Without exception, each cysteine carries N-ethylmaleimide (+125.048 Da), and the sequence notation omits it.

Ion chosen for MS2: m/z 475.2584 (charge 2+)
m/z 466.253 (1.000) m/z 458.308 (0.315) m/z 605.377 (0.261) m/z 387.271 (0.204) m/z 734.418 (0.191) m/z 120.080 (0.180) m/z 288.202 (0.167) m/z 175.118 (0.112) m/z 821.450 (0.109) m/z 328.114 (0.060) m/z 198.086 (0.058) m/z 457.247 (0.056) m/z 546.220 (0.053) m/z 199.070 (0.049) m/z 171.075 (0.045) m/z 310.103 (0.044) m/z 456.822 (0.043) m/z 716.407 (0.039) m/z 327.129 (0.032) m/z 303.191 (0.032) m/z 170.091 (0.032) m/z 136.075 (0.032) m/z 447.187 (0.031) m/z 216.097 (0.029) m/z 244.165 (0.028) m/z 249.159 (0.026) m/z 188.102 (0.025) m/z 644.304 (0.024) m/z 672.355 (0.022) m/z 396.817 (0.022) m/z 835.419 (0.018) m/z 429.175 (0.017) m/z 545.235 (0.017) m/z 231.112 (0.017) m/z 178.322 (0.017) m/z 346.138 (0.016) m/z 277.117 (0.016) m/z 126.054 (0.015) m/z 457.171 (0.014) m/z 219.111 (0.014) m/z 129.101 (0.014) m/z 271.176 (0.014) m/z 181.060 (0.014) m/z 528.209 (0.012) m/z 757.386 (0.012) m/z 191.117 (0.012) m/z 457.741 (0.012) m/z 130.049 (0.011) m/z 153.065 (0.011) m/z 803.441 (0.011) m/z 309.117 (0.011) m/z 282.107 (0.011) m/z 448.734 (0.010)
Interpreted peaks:
y1+ 175.118
y2+ 288.202
y3+ 387.271
y4+ 458.308
y5+ 605.377
y5++ 303.191
y6+ 734.418
y7+ 821.450
b2+ 216.097
y2-NH3+ 271.176
y6-H2O+ 716.407
y7-H2O+ 803.441
b2-H2O+ 198.086
b2-NH3+ 199.070
b3-H2O+ 327.129
b3-NH3+ 328.114
b5-H2O+ 545.235
b5-NH3+ 546.220
b6-H2O+ 644.304
b7-H2O+ 757.386
a2+ 188.102
parent-H2O++ 466.253
internal FA-CO 191.117
internal FA 219.111
internal EF 277.117
Imm-F 120.080
Candidate: QSEFAVIR
Conf.: secure
Chemical formula: C42H68N12O13
Mass error: -0.7 ppm
Intensity explained: 83%
Bonds covered: 7 of 7
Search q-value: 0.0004

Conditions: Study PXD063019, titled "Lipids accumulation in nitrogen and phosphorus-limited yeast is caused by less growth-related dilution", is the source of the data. The study's record names Yarrowia lipolytica and Rhodotorula toruloides. Experimental condition: strain: IFO0880; material: cells; method: label-free data-dependent acquisition, Orbitrap Fusion Lumos. Digestion: trypsin. Tandem mass spectra were obtained by HCD.